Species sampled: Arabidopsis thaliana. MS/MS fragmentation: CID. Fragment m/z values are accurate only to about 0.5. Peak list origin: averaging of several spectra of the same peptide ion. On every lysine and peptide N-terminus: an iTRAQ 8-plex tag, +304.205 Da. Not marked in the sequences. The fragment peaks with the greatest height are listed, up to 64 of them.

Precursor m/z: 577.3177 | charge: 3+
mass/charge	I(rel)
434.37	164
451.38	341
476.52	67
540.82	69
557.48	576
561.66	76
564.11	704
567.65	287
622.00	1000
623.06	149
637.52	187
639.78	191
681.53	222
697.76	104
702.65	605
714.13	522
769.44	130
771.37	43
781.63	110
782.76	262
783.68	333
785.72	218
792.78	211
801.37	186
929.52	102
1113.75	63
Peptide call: ERPELLAESPER (confidence 0.90)
Elemental formula: C67[13C]7H124N21[15N]O25
Calculated monoisotopic mass: 1728.9313 Da
Cleavages seen: 5 of 11
Species: Arabidopsis thaliana
Stretches of unproven order: R2-L5, L6-A7, S9-P10, E11-R12
Annotation: b(1) at 434.37 | b(7)^2 at 557.48 | y(10)-H2O^2 at 561.66 | b(8)^2 at 622.00 | y(11)-H2O^2 at 639.78 | b(10)^2 at 714.13 | b(11)-H2O^2 at 769.44 | y(7) at 801.37 | b(5) at 929.52 | b(7) at 1113.75